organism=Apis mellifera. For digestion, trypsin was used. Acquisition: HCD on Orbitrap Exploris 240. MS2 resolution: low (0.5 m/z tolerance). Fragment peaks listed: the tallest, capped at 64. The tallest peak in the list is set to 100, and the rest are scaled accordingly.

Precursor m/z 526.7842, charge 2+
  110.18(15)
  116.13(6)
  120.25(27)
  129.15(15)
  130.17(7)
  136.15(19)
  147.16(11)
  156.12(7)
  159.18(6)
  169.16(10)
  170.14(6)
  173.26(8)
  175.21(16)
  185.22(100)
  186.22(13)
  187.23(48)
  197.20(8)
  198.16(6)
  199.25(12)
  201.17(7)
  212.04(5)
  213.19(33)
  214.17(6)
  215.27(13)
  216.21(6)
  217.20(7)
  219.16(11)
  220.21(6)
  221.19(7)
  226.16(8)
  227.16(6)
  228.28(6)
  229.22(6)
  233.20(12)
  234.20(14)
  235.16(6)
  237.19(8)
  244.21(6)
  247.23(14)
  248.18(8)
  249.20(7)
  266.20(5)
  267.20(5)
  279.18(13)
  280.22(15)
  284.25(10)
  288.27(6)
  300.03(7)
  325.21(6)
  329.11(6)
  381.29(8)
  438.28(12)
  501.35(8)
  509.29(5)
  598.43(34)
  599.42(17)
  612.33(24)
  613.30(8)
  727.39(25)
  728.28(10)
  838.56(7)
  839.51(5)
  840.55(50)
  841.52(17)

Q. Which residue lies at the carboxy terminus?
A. Lysine [K].

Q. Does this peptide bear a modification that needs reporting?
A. Modifications to report: none.

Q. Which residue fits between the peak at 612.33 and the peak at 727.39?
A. With a residue mass of 115.03, aspartate (D) matches the gap of 115.06.

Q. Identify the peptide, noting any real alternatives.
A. VILDSSGFSK
Confidence in the match: confident

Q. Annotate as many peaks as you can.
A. 147.16 is y1; 234.20 is y2; 381.29 is y3; 438.28 is y4; 612.33 is y6; 727.39 is y7; 840.55 is y8; 213.19 is b2; 129.15 is y1-18; 217.20 is y2-17; 185.22 is a2; 120.25 is imm F; 613.30 is y6 M+1; 728.28 is y7 M+1; 841.52 is y8 M+1

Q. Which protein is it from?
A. tRNA selenocysteine-associated protein 1 (551421, A0A7M7R7R0), residues 133 to 142.

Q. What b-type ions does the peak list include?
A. b2.